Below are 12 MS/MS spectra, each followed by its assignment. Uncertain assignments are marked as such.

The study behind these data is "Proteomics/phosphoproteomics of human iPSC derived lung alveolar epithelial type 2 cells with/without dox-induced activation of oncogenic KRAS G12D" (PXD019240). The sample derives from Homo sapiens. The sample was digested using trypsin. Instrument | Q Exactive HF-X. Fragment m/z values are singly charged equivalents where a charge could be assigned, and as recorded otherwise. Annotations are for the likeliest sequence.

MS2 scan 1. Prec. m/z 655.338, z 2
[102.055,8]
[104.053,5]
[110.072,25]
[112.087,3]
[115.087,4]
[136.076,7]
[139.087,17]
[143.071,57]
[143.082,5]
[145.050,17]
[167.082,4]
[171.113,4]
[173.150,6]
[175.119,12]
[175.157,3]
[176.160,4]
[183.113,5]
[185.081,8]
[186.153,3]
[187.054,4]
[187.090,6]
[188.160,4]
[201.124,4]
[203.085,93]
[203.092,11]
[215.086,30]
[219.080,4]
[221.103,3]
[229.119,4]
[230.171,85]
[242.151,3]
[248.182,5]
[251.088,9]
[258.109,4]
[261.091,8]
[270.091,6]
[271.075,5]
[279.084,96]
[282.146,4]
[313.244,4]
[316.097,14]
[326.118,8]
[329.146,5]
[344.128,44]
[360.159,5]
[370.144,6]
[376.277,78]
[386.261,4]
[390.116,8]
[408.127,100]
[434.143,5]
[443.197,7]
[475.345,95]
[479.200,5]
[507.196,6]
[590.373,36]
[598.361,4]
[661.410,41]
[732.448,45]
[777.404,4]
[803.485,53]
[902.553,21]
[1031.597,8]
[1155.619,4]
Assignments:
| m/z | ion |
|---|---|
| 376.277 | y1 |
| 475.345 | y2 |
| 590.373 | y3 |
| 661.410 | y4 |
| 732.448 | y5 |
| 803.485 | y6 |
| 902.553 | y7 |
| 1031.597 | y8 |
| 279.084 | b2 |
| 408.127 | b3 |
| 507.196 | b4 |
| 215.086 | b2-CH4SO |
| 344.128 | b3-CH4SO |
| 390.116 | b3-H2O |
| 443.197 | b4-CH4SO |
| 251.088 | a2 |
| 479.200 | a4 |
| 115.087 | int AA-CO |
| 143.082 | int AA |
| 171.113 | int VA |
| 201.124 | int EV-CO |
| 229.119 | int EV |
| 242.151 | int VAA |
| 258.109 | int AAD |
| 261.091 | int ME |
| 329.146 | int AAAD |
| 360.159 | int MEV |
| 102.055 | imm(E) |
| 104.053 | imm(M) |
| 230.171 | intact tag |
First choice: M[Oxidation]MEVAAADVK[TMT6plex] (confidence 0.60); MM[Oxidation]EVAAADVK[TMT6plex] (confidence 0.40)
Too few site-determining ions to place the modification firmly.
Source protein: Cytosolic non-specific dipeptidase (CNDP2, Q96KP4)

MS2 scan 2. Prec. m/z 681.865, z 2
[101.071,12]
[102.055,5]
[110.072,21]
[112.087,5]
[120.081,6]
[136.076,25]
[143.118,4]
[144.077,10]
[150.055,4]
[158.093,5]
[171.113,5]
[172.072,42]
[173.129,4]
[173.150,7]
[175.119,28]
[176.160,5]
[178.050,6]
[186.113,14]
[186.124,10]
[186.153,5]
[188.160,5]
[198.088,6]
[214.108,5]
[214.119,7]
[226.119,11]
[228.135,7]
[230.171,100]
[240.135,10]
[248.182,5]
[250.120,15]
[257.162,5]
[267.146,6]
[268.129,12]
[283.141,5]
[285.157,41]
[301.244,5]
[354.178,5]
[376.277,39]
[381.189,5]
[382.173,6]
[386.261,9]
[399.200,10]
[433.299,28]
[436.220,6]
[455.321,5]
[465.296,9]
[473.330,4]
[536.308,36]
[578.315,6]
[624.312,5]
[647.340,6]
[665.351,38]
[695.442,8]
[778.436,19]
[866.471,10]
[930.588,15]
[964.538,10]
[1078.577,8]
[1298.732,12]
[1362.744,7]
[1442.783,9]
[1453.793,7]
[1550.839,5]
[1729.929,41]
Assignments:
| m/z | ion |
|---|---|
| 376.277 | y1 |
| 536.308 | y2 |
| 665.351 | y3 |
| 778.436 | y4 |
| 964.538 | y6 |
| 1078.577 | y7 |
| 172.072 | b2 |
| 285.157 | b3 |
| 399.200 | b4 |
| 647.340 | y3-H2O |
| 267.146 | b3-H2O |
| 268.129 | b3-NH3 |
| 381.189 | b4-H2O |
| 382.173 | b4-NH3 |
| 144.077 | a2 |
| 257.162 | a3 |
| 102.055 | imm(E) |
| 230.171 | intact tag |
First choice: NGLNVSIEC[Carbamidomethyl]K[TMT6plex] (confidence 0.99)
PTMs: carbamidomethylation on C9 and a TMT 6/10/11-plex tag on K10 | Matched intensity: 48% | Bond coverage: 7 of 9 | Source protein: N-alpha-acetyltransferase 40 (NAA40, Q86UY6)

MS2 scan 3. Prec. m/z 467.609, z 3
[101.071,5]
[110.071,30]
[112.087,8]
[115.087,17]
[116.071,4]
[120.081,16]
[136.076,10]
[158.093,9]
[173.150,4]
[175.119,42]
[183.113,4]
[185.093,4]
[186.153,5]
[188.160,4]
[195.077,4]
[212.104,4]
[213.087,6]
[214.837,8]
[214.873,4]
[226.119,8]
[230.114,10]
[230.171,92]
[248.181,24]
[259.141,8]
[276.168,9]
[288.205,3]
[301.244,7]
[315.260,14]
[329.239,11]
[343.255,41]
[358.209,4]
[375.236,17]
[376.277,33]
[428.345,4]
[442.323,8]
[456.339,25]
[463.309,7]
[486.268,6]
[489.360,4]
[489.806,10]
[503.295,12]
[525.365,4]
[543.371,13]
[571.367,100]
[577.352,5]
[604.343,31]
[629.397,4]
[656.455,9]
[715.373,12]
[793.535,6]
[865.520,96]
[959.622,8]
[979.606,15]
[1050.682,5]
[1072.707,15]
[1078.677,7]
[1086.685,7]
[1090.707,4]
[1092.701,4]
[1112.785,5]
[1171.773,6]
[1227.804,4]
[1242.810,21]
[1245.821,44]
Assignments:
| m/z | ion |
|---|---|
| 175.119 | y1 |
| 276.168 | y2 |
| 375.236 | y3 |
| 503.295 | y4 |
| 604.343 | y5 |
| 343.255 | b1 |
| 456.339 | b2 |
| 571.367 | b3 |
| 158.093 | y1-NH3 |
| 259.141 | y2-NH3 |
| 358.209 | y3-NH3 |
| 486.268 | y4-NH3 |
| 715.373 | y6-NH3 |
| 315.260 | a1 |
| 428.345 | a2 |
| 543.371 | a3 |
| 101.071 | imm(Q) |
| 112.087 | imm(R-NH3) |
| 230.171 | intact tag |
First choice: [TMT6plex]-LIDPQTQVTR with an M+1 precursor (confidence 0.99)
PTMs: a TMT 6/10/11-plex tag on the N-terminus | Matched intensity: 47% | Bond coverage: 8 of 9 | Source protein: DCC-interacting protein 13-alpha (APPL1, Q9UKG1)

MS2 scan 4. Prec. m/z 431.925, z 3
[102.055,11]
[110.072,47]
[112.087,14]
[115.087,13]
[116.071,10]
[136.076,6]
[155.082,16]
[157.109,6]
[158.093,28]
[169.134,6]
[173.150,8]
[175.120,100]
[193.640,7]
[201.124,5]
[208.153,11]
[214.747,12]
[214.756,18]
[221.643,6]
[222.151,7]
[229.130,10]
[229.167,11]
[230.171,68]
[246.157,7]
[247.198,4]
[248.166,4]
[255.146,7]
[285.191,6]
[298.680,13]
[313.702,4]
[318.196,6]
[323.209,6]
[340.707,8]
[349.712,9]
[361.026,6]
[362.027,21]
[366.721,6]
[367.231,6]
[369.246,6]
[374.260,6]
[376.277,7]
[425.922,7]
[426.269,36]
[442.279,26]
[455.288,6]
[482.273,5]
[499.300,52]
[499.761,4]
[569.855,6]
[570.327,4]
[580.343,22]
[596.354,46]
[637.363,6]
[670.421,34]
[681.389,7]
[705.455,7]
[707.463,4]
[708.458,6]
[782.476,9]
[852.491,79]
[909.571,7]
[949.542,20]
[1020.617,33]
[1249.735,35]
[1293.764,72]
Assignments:
| m/z | ion |
|---|---|
| 175.120 | y1 |
| 246.157 | y2 |
| 442.279 | y4 |
| 221.643 | y4(2+) |
| 499.300 | y5 |
| 596.354 | y6 |
| 298.680 | y6(2+) |
| 193.640 | b1(2+) |
| 222.151 | b2(2+) |
| 349.712 | b5(2+) |
| 852.491 | b7 |
| 949.542 | b8 |
| 157.109 | y1-H2O |
| 158.093 | y1-NH3 |
| 229.130 | y2-NH3 |
| 482.273 | y5-NH3 |
| 426.269 | b2-NH3 |
| 580.343 | b4-NH3 |
| 681.389 | b5-NH3 |
| 340.707 | b5-H2O(2+) |
| 425.922 | prec-H2O(3+) |
| 1293.764 | prec |
| 155.082 | int GP |
| 112.087 | imm(R-NH3) |
| 230.171 | intact tag |
First choice: [TMT6plex]-RGPGTPGPVAR (confidence 0.99)
PTMs: a TMT 6/10/11-plex tag on the N-terminus | Matched intensity: 62% | Bond coverage: 8 of 10 | Source protein: ADP-ribosylation factor-like protein 6-interacting protein 6 (ARL6IP6, Q8N6S5)

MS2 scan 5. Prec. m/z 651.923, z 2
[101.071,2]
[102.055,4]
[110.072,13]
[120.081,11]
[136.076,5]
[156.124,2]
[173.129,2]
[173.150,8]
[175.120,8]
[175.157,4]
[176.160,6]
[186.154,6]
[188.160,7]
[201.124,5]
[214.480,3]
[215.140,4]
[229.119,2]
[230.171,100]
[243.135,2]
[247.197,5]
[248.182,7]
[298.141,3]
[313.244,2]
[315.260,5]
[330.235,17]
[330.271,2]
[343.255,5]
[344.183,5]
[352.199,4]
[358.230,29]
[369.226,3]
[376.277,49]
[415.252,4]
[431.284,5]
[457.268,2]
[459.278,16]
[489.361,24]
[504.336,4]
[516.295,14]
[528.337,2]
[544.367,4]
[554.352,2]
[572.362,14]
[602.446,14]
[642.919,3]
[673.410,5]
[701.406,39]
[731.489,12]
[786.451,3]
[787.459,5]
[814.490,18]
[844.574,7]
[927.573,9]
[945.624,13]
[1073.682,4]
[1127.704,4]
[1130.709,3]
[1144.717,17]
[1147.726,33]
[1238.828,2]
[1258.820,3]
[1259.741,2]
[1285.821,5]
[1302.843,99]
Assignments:
| m/z | ion |
|---|---|
| 376.277 | y1 |
| 489.361 | y2 |
| 602.446 | y3 |
| 731.489 | y4 |
| 844.574 | y5 |
| 945.624 | y6 |
| 358.230 | b1 |
| 459.278 | b2 |
| 572.362 | b3 |
| 701.406 | b4 |
| 814.490 | b5 |
| 927.573 | b6 |
| 554.352 | b3-H2O |
| 330.235 | a1 |
| 431.284 | a2 |
| 544.367 | a3 |
| 673.410 | a4 |
| 642.919 | prec-H2O(2+) |
| 1302.843 | prec |
| 344.183 | int TIE |
| 457.268 | int TIEL |
| 101.071 | imm(Q) |
| 102.055 | imm(E) |
| 230.171 | intact tag |
First choice: [TMT6plex]-QTIELLK[TMT6plex] (confidence 0.85)
PTMs: a TMT 6/10/11-plex tag on the N-terminus and a TMT 6/10/11-plex tag on K7 | Matched intensity: 68% | Bond coverage: 6 of 6

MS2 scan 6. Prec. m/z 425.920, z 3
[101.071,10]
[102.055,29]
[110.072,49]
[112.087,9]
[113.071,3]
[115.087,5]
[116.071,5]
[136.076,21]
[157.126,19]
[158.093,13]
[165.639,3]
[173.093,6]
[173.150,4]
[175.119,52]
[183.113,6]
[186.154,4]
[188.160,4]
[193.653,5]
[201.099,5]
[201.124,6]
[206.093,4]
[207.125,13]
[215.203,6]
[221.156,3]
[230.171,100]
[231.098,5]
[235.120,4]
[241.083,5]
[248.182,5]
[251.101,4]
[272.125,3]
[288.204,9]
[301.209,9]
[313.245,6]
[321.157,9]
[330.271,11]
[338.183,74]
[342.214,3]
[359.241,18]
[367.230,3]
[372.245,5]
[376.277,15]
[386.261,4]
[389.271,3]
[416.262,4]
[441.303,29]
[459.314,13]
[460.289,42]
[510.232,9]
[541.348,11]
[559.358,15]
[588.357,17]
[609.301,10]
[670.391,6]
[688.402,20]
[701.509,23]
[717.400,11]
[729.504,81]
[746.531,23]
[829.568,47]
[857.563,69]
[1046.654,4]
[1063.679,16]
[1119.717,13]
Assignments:
| m/z | ion |
|---|---|
| 175.119 | y1 |
| 288.204 | y2 |
| 359.241 | y3 |
| 460.289 | y4 |
| 559.358 | y5 |
| 688.402 | y6 |
| 459.314 | b2 |
| 588.357 | b3 |
| 717.400 | b4 |
| 158.093 | y1-NH3 |
| 342.214 | y3-NH3 |
| 541.348 | y5-H2O |
| 670.391 | y6-H2O |
| 441.303 | b2-H2O |
| 221.156 | b2-H2O(2+) |
| 330.271 | a1 |
| 102.055 | imm(E) |
| 112.087 | imm(R-NH3) |
| 230.171 | intact tag |
First choice: K[TMT6plex]TEEVTALR (confidence 0.95)
PTMs: a TMT 6/10/11-plex tag on K1 | Matched intensity: 39% | Bond coverage: 7 of 8 | Source protein: Kinesin-like protein KIF21A (KIF21A, Q7Z4S6)

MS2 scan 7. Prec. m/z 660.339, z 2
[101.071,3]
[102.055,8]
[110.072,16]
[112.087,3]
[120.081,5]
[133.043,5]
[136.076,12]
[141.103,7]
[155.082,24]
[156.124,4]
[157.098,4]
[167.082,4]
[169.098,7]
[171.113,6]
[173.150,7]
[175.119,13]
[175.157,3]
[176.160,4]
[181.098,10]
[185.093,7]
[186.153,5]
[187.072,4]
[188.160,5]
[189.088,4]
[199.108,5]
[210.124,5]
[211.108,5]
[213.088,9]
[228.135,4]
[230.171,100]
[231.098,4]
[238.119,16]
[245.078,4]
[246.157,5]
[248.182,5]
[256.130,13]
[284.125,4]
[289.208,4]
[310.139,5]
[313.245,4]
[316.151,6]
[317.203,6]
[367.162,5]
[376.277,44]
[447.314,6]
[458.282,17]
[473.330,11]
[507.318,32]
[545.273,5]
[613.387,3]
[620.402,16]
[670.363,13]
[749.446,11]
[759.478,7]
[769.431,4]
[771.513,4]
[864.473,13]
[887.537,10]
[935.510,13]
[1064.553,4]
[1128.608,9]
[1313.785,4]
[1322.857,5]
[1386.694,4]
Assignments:
| m/z | ion |
|---|---|
| 376.277 | y1 |
| 507.318 | y2 |
| 620.402 | y3 |
| 749.446 | y4 |
| 864.473 | y5 |
| 935.510 | y6 |
| 1064.553 | y7 |
| 155.082 | b2 |
| 256.130 | b3 |
| 238.119 | b3-H2O |
| 367.162 | b4-H2O |
| 228.135 | a3 |
| 102.055 | imm(E) |
| 230.171 | intact tag |
First choice: GPTEADELMK[TMT6plex] (confidence 0.99)
PTMs: a TMT 6/10/11-plex tag on K10 | Matched intensity: 50% | Bond coverage: 8 of 9 | Source protein: Glucose-6-phosphate 1-dehydrogenase (G6PD, P11413)

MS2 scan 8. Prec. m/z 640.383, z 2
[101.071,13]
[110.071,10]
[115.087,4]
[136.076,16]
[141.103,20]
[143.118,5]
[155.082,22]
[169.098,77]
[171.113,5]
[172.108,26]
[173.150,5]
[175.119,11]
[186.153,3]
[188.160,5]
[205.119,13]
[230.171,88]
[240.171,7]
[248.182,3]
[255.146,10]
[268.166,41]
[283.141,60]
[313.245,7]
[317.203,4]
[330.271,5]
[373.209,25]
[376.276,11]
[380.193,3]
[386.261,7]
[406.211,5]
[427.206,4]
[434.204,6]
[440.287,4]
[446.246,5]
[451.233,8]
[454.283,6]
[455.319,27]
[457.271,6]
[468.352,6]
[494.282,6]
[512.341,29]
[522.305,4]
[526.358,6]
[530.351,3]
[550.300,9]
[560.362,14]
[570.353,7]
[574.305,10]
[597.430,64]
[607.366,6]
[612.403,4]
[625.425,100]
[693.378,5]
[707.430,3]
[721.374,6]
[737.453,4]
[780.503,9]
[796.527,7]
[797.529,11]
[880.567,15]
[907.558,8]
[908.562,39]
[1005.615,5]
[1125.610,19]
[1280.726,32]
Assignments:
| m/z | ion |
|---|---|
| 205.119 | y2 |
| 373.209 | y4 |
| 455.319 | b2 |
| 512.341 | b3 |
| 625.425 | b4 |
| 907.558 | b7 |
| 454.283 | b7(2+) |
| 330.271 | a1 |
| 597.430 | a4 |
| 268.166 | int PGL |
| 283.141 | int PGQ |
| 380.193 | int PGQP |
| 451.233 | int PGQPA |
| 550.300 | int PGLPGQ |
| 101.071 | imm(Q) |
| 230.171 | intact tag |
First choice: K[TMT6plex]PGLPGQPAVS (confidence 0.40)

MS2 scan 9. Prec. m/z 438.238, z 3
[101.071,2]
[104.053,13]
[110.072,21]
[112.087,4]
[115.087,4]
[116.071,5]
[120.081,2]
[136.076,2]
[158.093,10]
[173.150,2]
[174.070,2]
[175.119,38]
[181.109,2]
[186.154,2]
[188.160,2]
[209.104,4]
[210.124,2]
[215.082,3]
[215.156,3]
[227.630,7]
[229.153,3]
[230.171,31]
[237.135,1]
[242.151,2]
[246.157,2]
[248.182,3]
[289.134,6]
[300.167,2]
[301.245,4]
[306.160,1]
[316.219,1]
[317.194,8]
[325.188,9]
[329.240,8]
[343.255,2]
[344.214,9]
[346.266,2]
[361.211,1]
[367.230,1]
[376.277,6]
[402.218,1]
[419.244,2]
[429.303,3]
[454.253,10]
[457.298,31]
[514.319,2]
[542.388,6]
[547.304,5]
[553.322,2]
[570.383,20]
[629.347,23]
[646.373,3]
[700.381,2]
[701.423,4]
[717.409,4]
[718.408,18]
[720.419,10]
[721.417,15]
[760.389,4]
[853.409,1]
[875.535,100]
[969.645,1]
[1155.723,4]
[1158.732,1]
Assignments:
| m/z | ion |
|---|---|
| 175.119 | y1 |
| 246.157 | y2 |
| 317.194 | y3 |
| 454.253 | y4 |
| 227.630 | y4(2+) |
| 553.322 | y5 |
| 344.214 | b1 |
| 457.298 | b2 |
| 514.319 | b3 |
| 629.347 | b4 |
| 760.389 | b5 |
| 158.093 | y1-NH3 |
| 300.167 | y3-NH3 |
| 316.219 | a1 |
| 429.303 | a2 |
| 104.053 | imm(M) |
| 110.072 | imm(H) |
| 112.087 | imm(R-NH3) |
| 230.171 | intact tag |
First choice: [TMT6plex]-NIGDMVHAAR (confidence 0.99)
PTMs: a TMT 6/10/11-plex tag on the N-terminus | Matched intensity: 44% | Bond coverage: 9 of 9 | Source protein: Lysine-specific demethylase 3B (KDM3B, Q7LBC6)

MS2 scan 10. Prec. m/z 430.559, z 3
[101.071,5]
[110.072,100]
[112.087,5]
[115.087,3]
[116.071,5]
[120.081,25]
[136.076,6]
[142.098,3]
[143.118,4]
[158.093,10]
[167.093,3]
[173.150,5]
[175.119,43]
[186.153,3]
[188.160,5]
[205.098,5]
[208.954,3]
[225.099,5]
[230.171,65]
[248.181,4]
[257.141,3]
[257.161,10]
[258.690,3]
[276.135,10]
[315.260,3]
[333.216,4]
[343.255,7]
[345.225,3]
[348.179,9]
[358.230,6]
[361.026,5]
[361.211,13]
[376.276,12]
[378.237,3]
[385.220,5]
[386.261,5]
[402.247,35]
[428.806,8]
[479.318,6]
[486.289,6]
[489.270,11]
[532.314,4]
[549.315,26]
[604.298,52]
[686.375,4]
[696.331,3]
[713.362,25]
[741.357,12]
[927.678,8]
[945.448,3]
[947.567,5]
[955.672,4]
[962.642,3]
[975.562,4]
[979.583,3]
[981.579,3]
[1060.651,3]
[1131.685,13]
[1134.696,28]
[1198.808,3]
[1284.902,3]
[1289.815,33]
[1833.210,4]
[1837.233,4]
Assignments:
| m/z | ion |
|---|---|
| 175.119 | y1 |
| 345.225 | y3 |
| 402.247 | y4 |
| 549.315 | y5 |
| 686.375 | y6 |
| 361.211 | b1 |
| 489.270 | b2 |
| 604.298 | b3 |
| 741.357 | b4 |
| 945.448 | b6 |
| 158.093 | y1-NH3 |
| 257.161 | y2-NH3 |
| 385.220 | y4-NH3 |
| 333.216 | a1 |
| 713.362 | a4 |
| 205.098 | int FG |
| 276.135 | int FGA |
| 101.071 | imm(Q) |
| 110.072 | imm(H) |
| 112.087 | imm(R-NH3) |
| 120.081 | imm(F) |
| 230.171 | intact tag |
First choice: [TMT6plex]-MQN[Deamidated]HFGAVR (confidence 0.98)
PTMs: a TMT 6/10/11-plex tag on the N-terminus and deamidation on N3 | Matched intensity: 65% | Bond coverage: 7 of 8 | Source protein: Nucleoporin p54 (NUP54, Q7Z3B4)

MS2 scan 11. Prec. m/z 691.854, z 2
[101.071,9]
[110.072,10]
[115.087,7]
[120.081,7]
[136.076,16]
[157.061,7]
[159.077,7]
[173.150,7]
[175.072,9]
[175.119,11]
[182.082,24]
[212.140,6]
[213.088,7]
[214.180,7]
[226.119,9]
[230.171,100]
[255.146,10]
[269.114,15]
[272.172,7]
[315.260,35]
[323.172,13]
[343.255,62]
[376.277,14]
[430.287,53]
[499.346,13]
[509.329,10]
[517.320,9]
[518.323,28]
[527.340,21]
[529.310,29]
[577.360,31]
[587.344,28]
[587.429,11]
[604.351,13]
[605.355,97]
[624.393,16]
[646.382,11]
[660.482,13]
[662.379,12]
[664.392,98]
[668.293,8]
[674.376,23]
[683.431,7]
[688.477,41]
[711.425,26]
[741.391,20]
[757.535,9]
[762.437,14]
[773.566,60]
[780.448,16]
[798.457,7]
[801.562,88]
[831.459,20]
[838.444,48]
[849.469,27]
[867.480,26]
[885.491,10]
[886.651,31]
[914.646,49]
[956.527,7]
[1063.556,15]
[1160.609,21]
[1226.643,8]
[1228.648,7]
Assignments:
| m/z | ion |
|---|---|
| 182.082 | y1 |
| 269.114 | y2 |
| 343.255 | b1 |
| 430.287 | b2 |
| 527.340 | b3 |
| 624.393 | b4 |
| 711.425 | b5 |
| 798.457 | b6 |
| 885.491 | b7 |
| 956.527 | b8 |
| 509.329 | b3-H2O |
| 780.448 | b6-H2O |
| 867.480 | b7-H2O |
| 315.260 | a1 |
| 499.346 | a3 |
| 683.431 | a5 |
| 136.076 | imm(Y) |
| 230.171 | intact tag |
First choice: [TMT6plex]-LSPPSSSAASSY (confidence 0.99)
PTMs: a TMT 6/10/11-plex tag on the N-terminus | Matched intensity: 31% | Bond coverage: 10 of 11 | Source protein: Emerin (EMD, P50402)

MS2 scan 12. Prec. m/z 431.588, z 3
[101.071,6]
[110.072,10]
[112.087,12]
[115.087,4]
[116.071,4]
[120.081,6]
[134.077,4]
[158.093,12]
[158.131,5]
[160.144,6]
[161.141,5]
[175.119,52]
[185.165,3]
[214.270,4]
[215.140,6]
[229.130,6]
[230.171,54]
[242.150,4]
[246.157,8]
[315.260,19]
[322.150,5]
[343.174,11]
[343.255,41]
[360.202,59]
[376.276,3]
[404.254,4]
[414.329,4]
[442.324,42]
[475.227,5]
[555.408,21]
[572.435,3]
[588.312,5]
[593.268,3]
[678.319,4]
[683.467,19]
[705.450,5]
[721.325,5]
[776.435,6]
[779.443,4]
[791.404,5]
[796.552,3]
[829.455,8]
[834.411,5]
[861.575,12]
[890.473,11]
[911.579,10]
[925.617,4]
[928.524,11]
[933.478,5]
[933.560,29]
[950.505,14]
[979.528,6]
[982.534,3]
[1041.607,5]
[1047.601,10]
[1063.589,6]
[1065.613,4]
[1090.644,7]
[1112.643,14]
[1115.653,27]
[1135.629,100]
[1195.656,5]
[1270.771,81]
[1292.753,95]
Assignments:
| m/z | ion |
|---|---|
| 175.119 | y1 |
| 246.157 | y2 |
| 360.202 | y3 |
| 950.505 | y8 |
| 343.255 | b1 |
| 442.324 | b2 |
| 555.408 | b3 |
| 683.467 | b4 |
| 796.552 | b5 |
| 933.560 | b6 |
| 1047.601 | b7 |
| 158.093 | y1-NH3 |
| 229.130 | y2-NH3 |
| 343.174 | y3-NH3 |
| 593.268 | y5-NH3 |
| 721.325 | y6-NH3 |
| 834.411 | y7-NH3 |
| 933.478 | y8-NH3 |
| 315.260 | a1 |
| 414.329 | a2 |
| 1292.753 | prec |
| 101.071 | imm(Q) |
| 112.087 | imm(R-NH3) |
| 230.171 | intact tag |
First choice: [TMT6plex]-IVLQIDNAR with a sodium ion in place of a proton (+21.982 Da) (unlocalised) (confidence 0.90)